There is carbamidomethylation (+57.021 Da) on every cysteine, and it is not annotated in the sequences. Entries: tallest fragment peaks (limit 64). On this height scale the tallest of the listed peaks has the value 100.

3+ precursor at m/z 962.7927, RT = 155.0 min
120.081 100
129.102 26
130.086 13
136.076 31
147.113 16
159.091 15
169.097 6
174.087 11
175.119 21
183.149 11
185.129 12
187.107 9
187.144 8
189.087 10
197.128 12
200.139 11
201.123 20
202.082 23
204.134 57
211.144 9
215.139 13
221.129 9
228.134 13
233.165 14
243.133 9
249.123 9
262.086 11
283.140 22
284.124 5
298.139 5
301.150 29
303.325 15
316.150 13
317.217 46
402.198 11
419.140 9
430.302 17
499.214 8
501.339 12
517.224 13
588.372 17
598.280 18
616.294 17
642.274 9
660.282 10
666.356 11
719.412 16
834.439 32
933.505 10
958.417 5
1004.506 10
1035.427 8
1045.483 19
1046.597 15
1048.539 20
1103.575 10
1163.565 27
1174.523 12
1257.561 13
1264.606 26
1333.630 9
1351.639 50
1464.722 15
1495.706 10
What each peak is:
m/z 120.081: immonium F
m/z 129.102: y1-H2O
m/z 130.086: y1-NH3
m/z 147.113: y1
m/z 174.087: a2
m/z 185.129: internal AI
m/z 187.107: y2-NH3
m/z 189.087: internal ST
m/z 200.139: internal NL-CO
m/z 201.123: internal VT
m/z 202.082: b2
m/z 204.134: y2
m/z 215.139: internal LE-CO
m/z 221.129: internal TF-CO
m/z 228.134: internal NL
m/z 243.133: internal LE
m/z 249.123: internal TF
m/z 283.140: b3-H2O
m/z 284.124: b3-NH3
m/z 298.139: internal VTD-H2O
m/z 301.150: b3
m/z 316.150: internal VTD
m/z 317.217: y3
m/z 402.198: b4
m/z 419.140: internal STDD
m/z 430.302: y4
m/z 499.214: b5-H2O
m/z 501.339: y5
m/z 517.224: b5
m/z 588.372: y6
m/z 598.280: b6-H2O
m/z 616.294: b6
m/z 719.412: y7
m/z 834.439: y8
m/z 933.505: y9
m/z 1045.483: b10
m/z 1048.539: y10
m/z 1163.565: y11
m/z 1174.523: b11
m/z 1257.561: b12-H2O
m/z 1264.606: y12
m/z 1333.630: y13-H2O
m/z 1351.639: y13
m/z 1464.722: y14
Shortlist:
#1 NSVTDVSDNLETFISTDDVDMSAIIGK	0.99
PTMs: none
Molecular formula: C121H196N30O49S
Share of listed intensity explained: 78%
Neutral mass: 2885.356 Da
Termini: one end was not made by the enzyme
Stretches of unproven order: N1-S2, S7-L10, T12-F13

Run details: Metaproteogenomic study of filamentous chemosynthetic microbial biofilms at a shallow-water CO2/H2S gas vent, comparing a young biofilm (grown 4 days on glass slides) with an established filament community on rocks. One sample of each stage was analysed by label-free metaproteomics, with metagenomes used for protein identification. The sample: organism: microbial mat metagenome (Epsilon- and Gammaproteobacteria); material: filamentous microbial biofilm; setting: shallow-water marine gas vent, about 3 m depth; extract: total protein, Laemmli buffer and urea, in-gel trypsin digest; method: label-free nanoLC-MS/MS, C18, Q Exactive HF, data-dependent acquisition. The peptides result from digestion with trypsin.